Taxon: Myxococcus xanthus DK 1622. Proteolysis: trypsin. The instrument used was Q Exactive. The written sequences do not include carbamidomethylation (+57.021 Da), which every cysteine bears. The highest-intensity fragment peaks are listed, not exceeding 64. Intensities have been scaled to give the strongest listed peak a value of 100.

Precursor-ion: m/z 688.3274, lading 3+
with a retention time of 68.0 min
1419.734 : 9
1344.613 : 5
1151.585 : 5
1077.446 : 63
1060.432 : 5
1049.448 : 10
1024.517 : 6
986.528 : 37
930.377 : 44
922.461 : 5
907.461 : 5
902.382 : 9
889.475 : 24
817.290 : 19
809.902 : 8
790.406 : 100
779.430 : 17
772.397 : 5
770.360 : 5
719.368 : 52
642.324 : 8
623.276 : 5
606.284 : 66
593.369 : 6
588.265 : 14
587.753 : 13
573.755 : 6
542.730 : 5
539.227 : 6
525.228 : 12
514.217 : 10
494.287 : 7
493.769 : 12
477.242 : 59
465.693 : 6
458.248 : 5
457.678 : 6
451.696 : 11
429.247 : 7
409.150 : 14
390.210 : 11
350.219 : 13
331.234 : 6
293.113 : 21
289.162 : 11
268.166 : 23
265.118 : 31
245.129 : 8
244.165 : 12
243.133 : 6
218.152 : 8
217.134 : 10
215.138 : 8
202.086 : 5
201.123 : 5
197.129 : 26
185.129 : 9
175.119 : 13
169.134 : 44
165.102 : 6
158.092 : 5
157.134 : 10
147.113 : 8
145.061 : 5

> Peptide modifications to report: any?
The answer is no.

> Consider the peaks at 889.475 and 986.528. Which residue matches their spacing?
Observed difference: 97.053. Matching residue: proline (P). Residue mass: 97.053.

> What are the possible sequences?
FCEQHDLFPVALESTGGR
Confidence in the match: 0.99

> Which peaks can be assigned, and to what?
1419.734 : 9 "unknown"
1344.613 : 5 "b11+"
1151.585 : 5 "unknown"
1077.446 : 63 "b8+"
1060.432 : 5 "unknown"
1049.448 : 10 "a8+"
1024.517 : 6 "unknown"
986.528 : 37 "y10+"
930.377 : 44 "b7+"
922.461 : 5 "unknown"
907.461 : 5 "unknown"
902.382 : 9 "a7+"
889.475 : 24 "y9+"
817.290 : 19 "b6+"
809.902 : 8 "unknown"
790.406 : 100 "y8+"
779.430 : 17 "unknown"
772.397 : 5 "y8-H2O+"
770.360 : 5 "unknown"
719.368 : 52 "y7+"
642.324 : 8 "unknown"
623.276 : 5 "unknown"
606.284 : 66 "y6+"
593.369 : 6 "unknown"
588.265 : 14 "unknown"
587.753 : 13 "b9++"
573.755 : 6 "unknown"
542.730 : 5 "unknown"
539.227 : 6 "b8++"
525.228 : 12 "unknown"
514.217 : 10 "unknown"
494.287 : 7 "unknown"
493.769 : 12 "y10++"
477.242 : 59 "y5+"
465.693 : 6 "b7++"
458.248 : 5 "unknown"
457.678 : 6 "unknown"
451.696 : 11 "unknown"
429.247 : 7 "unknown"
409.150 : 14 "b6++"
390.210 : 11 "y4+"
350.219 : 13 "unknown"
331.234 : 6 "unknown"
293.113 : 21 "unknown"
289.162 : 11 "y3+"
268.166 : 23 "int PVA"
265.118 : 31 "unknown"
245.129 : 8 "int FP"
244.165 : 12 "unknown"
243.133 : 6 "int LE"
218.152 : 8 "unknown"
217.134 : 10 "int FP-CO"
215.138 : 8 "int LE-CO"
202.086 : 5 "unknown"
201.123 : 5 "unknown"
197.129 : 26 "int PV"
185.129 : 9 "int AL"
175.119 : 13 "y1+"
169.134 : 44 "int PV-CO"
165.102 : 6 "unknown"
158.092 : 5 "y1-NH3+"
157.134 : 10 "int AL-CO"
147.113 : 8 "unknown"
145.061 : 5 "unknown"
Probably mixed in: YELVHPLGQGGMGEVYLAK (3+, m/z 687.69): 147.113 is y1+, 218.152 is y2+, 293.113 is b2+, 331.234 is y3+, 593.369 is y5+, 642.324 is b5+, 779.430 is y7+, 1024.517 is y10+, 1151.585 is b11+, 1419.734 is y14+